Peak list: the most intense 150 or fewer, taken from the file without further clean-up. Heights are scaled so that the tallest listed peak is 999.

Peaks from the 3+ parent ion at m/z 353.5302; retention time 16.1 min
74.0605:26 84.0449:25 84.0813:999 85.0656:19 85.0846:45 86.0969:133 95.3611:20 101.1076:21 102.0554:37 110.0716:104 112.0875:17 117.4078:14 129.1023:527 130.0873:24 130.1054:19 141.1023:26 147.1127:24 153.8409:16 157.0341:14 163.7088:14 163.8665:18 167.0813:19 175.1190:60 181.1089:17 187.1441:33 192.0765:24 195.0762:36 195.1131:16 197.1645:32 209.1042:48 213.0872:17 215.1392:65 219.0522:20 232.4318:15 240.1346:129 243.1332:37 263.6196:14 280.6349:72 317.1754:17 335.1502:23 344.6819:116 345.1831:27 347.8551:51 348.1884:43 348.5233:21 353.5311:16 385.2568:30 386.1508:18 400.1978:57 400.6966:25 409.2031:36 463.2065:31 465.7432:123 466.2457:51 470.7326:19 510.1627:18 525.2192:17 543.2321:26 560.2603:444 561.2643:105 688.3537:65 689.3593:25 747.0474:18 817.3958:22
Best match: KLEKPQC(cam)R
Probability: 99%
Also possible: none in contention
Mods: carbamidomethylation on C7 | Elemental formula: C44H79N15O13S | Calculated monoisotopic mass: 1057.5702 Da | Mass error: -1.4 ppm | Intensity explained: 64% | Backbone bonds with an ion: 7 of 7 | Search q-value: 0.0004 | Termini: one end was not made by the enzyme | Order taken from the database: none
Peaks accounted for: 84.04 = E-H2O immonium | 84.08 = K-NH3 immonium | 85.08 = K-NH3 immonium M+1 | 86.10 = L/I immonium | 101.11 = a1 | 102.06 = E immonium | 112.09 = R-NH3 immonium | 175.12 = y1 | 280.63 = y4(2+) | 335.15 = y2 | 344.68 = y5(2+) | 345.18 = y5(2+) M+1 | 347.86 = precursor-NH3(3+) | 348.19 = precursor-NH3(3+) M+1 | 348.52 = precursor-NH3(3+) M+2 | 353.53 = precursor(3+) | 386.15 = PQC(cam) internal | 400.20 = y6-H2O(2+) | 400.70 = y6-H2O(2+) M+1 | 409.20 = y6(2+) | 463.21 = y3 | 465.74 = y7(2+) | 466.25 = y7(2+) M+1 | 543.23 = y4-NH3 | 560.26 = y4 | 561.26 = y4 M+1 | 688.35 = y5 | 689.36 = y5 M+1 | 817.40 = y6

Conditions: Proteins were subjected to digestion with trypsin. The instrument in this experiment was Q Exactive; ions were fragmented by HCD.